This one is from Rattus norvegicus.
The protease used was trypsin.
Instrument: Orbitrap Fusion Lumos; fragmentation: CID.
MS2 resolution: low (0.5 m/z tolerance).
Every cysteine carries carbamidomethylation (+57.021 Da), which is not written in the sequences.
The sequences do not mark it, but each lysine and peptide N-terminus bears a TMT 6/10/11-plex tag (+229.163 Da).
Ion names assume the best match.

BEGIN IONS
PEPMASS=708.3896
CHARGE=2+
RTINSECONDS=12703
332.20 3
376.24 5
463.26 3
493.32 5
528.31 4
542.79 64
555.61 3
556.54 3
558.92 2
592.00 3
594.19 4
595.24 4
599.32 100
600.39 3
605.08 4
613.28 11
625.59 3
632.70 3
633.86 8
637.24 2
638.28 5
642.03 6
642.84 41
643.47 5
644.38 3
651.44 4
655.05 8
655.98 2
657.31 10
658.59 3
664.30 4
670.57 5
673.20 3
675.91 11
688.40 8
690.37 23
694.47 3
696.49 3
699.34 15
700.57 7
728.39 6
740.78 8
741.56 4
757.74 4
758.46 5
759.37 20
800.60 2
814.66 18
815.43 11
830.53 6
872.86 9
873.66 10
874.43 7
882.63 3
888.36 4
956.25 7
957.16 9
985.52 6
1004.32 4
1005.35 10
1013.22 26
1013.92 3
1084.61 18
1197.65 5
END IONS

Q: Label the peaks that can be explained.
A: {"332.20": "y3", "657.31": "y6", "728.39": "y7", "888.36": "y8", "528.31": "b3", "688.40": "b4", "759.37": "b5", "985.52": "b7", "1084.61": "b8", "1197.65": "b9", "699.34": "parent-18^2+"}

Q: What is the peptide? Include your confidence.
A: NALCAPEVISL
Assignment confidence: confident, 99%